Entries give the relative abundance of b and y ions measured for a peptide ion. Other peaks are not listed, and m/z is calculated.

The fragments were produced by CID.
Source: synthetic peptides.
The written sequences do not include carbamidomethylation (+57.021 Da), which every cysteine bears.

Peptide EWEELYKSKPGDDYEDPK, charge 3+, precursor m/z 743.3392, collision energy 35
244.166	10	y2
518.217	1	y9 2+
689.828	2	y12 2+
731.846	4	b12 2+
766.325	1	y6
789.360	1	b13 2+
850.362	1	b6
892.423	1	y15 2+
956.944	1	y16 2+
992.926	100	b16 2+
1035.427	2	y9
1193.584	2	b9

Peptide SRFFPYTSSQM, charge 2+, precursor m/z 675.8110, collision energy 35
244.140	3	b2
278.117	7	y2
365.149	7	y3
391.209	4	b3
450.224	4	b7 2+
452.181	11	y4
493.740	9	b8 2+
537.256	8	b9 2+
538.277	100	b4
553.229	20	y5
601.285	58	b10 2+
632.295	2	y10 2+
635.330	8	b5
716.292	3	y6
798.393	36	b6
813.345	70	y7
899.441	41	b7
960.413	4	y8
986.473	21	b8
1073.505	17	b9
1107.482	4	y9
1201.564	9	b10

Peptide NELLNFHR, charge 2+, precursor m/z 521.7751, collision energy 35
175.119	14	y1
244.093	47	b2
312.178	18	y2
343.690	3	y5 2+
357.177	64	b3
400.232	32	y6 2+
434.719	3	b7 2+
459.246	25	y3
464.754	15	y7 2+
470.261	46	b4
573.289	81	y4
584.304	6	b5
686.373	100	y5
731.372	6	b6
799.457	61	y6
868.431	15	b7

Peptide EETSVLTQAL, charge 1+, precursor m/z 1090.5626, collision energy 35
360.140	5	b3
432.245	4	y4
545.329	19	y5
546.241	5	b5
644.398	4	y6
659.325	16	b6
731.430	4	y7
760.372	11	b7
832.477	6	y8
888.431	35	b8
959.468	100	b9

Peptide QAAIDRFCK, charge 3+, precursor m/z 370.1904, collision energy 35
147.113	2	y1
200.103	2	b2
227.610	1	y3 2+
271.140	2	b3
305.660	16	y4 2+
307.143	1	y2
328.180	2	b6 2+
363.174	100	y5 2+
401.714	1	b7 2+
419.716	56	y6 2+
454.212	3	y3
455.234	71	y7 2+
481.729	11	b8 2+
490.753	11	y8 2+
499.251	2	b5

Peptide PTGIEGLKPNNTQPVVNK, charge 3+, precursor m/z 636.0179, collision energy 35
199.108	4	b2
256.129	5	b3
261.156	5	y2
360.224	4	y3
369.213	8	b4
498.256	10	b5
555.277	11	b6
556.345	38	y5
561.301	1	b11 2+
611.825	3	b12 2+
619.846	10	y11 2+
668.361	10	b7
675.854	8	b13 2+
684.404	5	y6
704.899	37	y13 2+
769.420	59	y14 2+
773.915	3	b15 2+
785.452	4	y7
796.456	7	b8
823.449	3	b16 2+
825.962	10	y15 2+
854.473	100	y16 2+
880.471	4	b17 2+
899.495	2	y8
904.997	42	y17 2+
1110.590	11	y10
1350.701	2	b13
1351.769	1	y12

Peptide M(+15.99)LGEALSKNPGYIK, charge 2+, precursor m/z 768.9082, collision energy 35
260.197	12	y2
261.127	15	b2
318.148	14	b3
423.260	6	y3
447.191	14	b4
480.282	6	y4
510.298	3	y9 2+
518.228	14	b5
545.816	9	y10 2+
557.782	5	b11 2+
577.334	83	y5
610.338	6	y11 2+
631.312	26	b6
638.848	76	y12 2+
691.377	62	y6
695.390	23	y13 2+
718.344	12	b7
819.472	32	y7
846.439	15	b8
906.504	100	y8
960.482	41	b9
1019.588	52	y9
1057.535	3	b10
1090.625	53	y10
1114.556	6	b11
1219.668	11	y11
1276.690	23	y12
1277.620	41	b12
1389.774	2	y13
1390.703	15	b13